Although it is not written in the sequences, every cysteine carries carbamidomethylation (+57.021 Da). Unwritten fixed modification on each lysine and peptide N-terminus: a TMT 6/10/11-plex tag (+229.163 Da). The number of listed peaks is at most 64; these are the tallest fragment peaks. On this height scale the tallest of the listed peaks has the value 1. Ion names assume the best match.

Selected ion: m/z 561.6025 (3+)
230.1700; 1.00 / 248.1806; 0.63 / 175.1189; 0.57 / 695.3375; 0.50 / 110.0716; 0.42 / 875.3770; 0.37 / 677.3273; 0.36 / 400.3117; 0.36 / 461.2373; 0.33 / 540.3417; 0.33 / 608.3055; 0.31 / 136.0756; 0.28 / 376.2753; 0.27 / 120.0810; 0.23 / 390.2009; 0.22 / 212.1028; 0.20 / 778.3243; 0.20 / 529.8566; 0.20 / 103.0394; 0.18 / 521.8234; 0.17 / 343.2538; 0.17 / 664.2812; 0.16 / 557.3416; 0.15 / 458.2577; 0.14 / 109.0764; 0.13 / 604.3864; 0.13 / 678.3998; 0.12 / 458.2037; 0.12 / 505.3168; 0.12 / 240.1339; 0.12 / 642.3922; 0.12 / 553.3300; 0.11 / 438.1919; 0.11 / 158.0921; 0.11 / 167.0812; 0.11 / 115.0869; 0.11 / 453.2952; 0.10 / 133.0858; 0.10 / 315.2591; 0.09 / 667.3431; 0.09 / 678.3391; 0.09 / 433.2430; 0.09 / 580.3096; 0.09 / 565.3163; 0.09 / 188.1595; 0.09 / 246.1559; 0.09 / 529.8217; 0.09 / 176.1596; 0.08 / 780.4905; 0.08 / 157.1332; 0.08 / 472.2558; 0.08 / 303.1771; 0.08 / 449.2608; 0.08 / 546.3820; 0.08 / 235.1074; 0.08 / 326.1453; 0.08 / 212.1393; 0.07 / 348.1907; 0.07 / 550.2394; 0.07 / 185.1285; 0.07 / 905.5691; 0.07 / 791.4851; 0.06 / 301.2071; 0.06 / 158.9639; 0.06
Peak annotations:
mz,ion
175.1189,y1 +R
246.1559,y2 +A
303.1771,y3 +G
550.2394,y5 +CS
664.2812,y6 +N
778.3243,y7 +N
875.3770,y8 +P
438.1919,y8++
390.2009,b1 +C
461.2373,b2 +A
608.3055,b3 +F
695.3375,b4 +S
158.0921,y1-NH3
677.3273,b4-H2O
433.2430,a2
580.3096,a3
667.3431,a4
326.1453,int. PNN
348.1907,int. FSI
120.0810,immonium F
230.1700,whole tag
Best hit: CAFSIPNNCSGAR 99%
Calculated monoisotopic mass: 1681.7867 Da
Precursor mass error: -0.6 ppm
Share of listed intensity explained: 45%
Bonds covered: 11 of 12
Protein: Serine/threonine-protein kinase D2 (Prkd2, Q8BZ03)
Organism: Mus musculus
Neutral mass: 1681.786 Da

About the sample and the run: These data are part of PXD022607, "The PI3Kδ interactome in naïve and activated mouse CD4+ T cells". Derived from Mus musculus. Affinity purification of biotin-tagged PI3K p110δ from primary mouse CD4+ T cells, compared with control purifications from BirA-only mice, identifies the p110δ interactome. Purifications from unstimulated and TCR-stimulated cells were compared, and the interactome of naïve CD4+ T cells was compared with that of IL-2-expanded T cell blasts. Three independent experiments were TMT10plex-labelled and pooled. Conditions of this sample: material: CD4+ T cell blasts; extract: streptavidin affinity purification; mixed: p110δ-AviTag vs control pull-down, unstimulated vs TCR-stimulated. Peptides were generated by digestion with trypsin. Instrument and fragmentation method: Q Exactive Plus, HCD.